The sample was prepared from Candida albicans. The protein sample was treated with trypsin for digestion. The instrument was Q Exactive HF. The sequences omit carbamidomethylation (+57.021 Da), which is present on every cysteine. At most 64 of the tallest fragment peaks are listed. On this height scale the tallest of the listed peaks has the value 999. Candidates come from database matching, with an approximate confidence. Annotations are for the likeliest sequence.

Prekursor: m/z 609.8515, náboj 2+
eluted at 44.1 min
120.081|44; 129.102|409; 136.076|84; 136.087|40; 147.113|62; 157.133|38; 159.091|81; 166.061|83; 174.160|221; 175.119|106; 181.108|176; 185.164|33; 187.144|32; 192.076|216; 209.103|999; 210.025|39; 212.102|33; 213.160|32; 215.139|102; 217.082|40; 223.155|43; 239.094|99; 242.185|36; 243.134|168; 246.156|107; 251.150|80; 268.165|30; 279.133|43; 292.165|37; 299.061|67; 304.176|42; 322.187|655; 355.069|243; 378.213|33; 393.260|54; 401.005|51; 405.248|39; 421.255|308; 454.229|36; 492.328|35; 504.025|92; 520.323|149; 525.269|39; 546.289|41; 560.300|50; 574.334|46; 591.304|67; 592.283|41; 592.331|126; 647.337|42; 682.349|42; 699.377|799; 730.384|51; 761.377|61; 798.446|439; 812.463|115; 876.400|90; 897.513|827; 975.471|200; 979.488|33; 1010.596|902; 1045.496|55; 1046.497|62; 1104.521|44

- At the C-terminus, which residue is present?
  Arginine [R].

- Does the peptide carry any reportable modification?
  None to report.

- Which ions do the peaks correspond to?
  175.119 y1, 246.156 y2, 699.377 y6, 798.446 y7, 897.513 y8, 1010.596 y9, 574.334 y10++, 209.103 b2, 322.187 b3, 421.255 b4, 520.323 b5, 682.349 y6-NH3, 304.176 b3-H2O, 181.108 a2, 393.260 a4, 492.328 a5, 185.164 int. LV-CO, 212.102 int. PN, 213.160 int. LV, 223.155 int. HL-CO, 251.150 int. HL, 454.229 int. PNLE, 525.269 int. PNLEA

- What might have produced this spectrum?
  AHLVVPNLEAR
Match confidence: very strong, 99%
Likely interfering peptide: IEVDNTLEER [z=2] - 243.134 b2, 546.289 y4, 647.337 y5, 761.377 y6, 876.400 y7, 975.471 y8, 1104.521 y9